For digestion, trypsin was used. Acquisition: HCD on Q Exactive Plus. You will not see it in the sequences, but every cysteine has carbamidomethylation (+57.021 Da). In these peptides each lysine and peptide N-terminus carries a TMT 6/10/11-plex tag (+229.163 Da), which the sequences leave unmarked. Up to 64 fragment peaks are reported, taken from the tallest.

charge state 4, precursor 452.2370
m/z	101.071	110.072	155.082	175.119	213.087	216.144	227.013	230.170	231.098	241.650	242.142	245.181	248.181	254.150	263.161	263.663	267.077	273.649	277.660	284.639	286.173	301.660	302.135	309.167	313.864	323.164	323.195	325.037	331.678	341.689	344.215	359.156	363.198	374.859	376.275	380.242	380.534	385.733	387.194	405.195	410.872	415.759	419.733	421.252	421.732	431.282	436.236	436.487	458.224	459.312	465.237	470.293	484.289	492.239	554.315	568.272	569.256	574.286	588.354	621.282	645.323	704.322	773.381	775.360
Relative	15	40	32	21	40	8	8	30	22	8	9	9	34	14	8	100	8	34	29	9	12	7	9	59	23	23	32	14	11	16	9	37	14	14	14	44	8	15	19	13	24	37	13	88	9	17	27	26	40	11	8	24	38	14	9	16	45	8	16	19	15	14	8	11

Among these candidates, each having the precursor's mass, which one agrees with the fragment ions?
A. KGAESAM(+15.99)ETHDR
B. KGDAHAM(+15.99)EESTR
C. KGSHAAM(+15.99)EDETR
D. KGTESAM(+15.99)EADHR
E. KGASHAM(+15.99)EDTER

B - KGDAHAM(+15.99)EESTR. Ion types: b and y; matched: 1 for A, 8 for B, 4 for C, 1 for D and 3 for E.

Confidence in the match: secure
Fragment ions:
mz,ion
175.119,y1 +R
363.198,y3 +ST
492.239,y4 +E
621.282,y5 +E
380.242,b3²⁺ +KGD
415.759,b4²⁺ +A
484.289,b5²⁺ +H
323.195,b5³⁺
704.322,y6-CH4SO
775.360,y7-CH4SO
436.236,precursor-CH4SO⁴⁺
110.072,immonium H
230.170,cleaved tag
436.487,precursor-CH4SO⁴⁺ isotope